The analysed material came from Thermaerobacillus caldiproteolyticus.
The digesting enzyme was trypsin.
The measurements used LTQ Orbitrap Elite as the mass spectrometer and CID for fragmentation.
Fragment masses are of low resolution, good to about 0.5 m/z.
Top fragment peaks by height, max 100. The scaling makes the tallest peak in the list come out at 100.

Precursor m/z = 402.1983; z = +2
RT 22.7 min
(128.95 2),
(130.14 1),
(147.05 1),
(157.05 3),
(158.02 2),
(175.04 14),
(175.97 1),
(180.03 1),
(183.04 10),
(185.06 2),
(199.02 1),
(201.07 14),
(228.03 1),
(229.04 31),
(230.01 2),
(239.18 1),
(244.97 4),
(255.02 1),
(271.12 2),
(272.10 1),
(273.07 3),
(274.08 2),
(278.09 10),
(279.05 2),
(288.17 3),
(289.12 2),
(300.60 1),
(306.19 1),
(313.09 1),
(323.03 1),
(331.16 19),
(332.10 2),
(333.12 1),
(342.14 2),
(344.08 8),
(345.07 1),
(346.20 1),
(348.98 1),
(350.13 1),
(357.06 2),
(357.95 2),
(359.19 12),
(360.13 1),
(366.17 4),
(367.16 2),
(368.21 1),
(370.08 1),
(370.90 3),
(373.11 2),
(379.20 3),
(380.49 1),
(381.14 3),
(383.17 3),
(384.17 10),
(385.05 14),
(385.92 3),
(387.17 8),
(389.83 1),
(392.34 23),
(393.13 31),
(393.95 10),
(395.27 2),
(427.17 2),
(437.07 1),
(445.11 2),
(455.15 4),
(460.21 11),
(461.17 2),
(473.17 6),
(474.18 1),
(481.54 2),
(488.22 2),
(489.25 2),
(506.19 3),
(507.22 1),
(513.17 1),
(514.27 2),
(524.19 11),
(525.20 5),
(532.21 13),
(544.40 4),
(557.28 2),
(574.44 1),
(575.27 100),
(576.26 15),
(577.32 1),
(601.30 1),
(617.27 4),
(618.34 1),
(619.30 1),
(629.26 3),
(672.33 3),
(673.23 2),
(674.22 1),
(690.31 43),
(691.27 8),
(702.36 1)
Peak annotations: 157.05 (y1-H2O), 175.04 (y1), 201.07 (a2), 229.04 (b2), 288.17 (y5^2+), 331.16 (y3), 344.08 (b3), 393.13 (p-H2O^2+), 455.15 (b4-H2O), 460.21 (y4), 461.17 (y4 isotope), 473.17 (b4), 474.18 (b4 isotope), 575.27 (y5), 576.26 (y5 isotope), 629.26 (b6), 672.33 (y6-H2O), 690.31 (y6), 691.27 (y6 isotope)
Candidate sequences:
- IDDEGVR, 99%
Precursor mass error: -0.1 ppm; Intensity explained: 56%; Bond coverage: 5 of 6; From protein: Arginase (HNR31_003065, A0A7V9Z963); Taxon: Thermaerobacillus caldiproteolyticus; Observed mass: 802.382 Da; Order taken from the database: G5-V6